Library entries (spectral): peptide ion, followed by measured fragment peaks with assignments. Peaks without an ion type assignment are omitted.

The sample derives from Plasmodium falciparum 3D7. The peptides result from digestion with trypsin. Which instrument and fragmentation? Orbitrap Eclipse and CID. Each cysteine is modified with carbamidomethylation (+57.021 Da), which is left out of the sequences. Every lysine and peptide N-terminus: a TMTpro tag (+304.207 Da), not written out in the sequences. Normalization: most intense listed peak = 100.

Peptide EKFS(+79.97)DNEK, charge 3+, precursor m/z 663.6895
433.784	11	b2²⁺
434.258	9	b1
451.321	14	y1
507.318	9	b3²⁺
541.829	22	b4-H3PO4²⁺
580.363	10	y2
599.343	100	b5-H3PO4²⁺
648.329	18	b5²⁺
694.407	63	y3
720.884	9	b7-H3PO4²⁺
729.416	13	y7-H3PO4²⁺
778.402	6	y7²⁺
809.434	11	y4
878.455	6	y5-H3PO4
Estimated confidence: 99%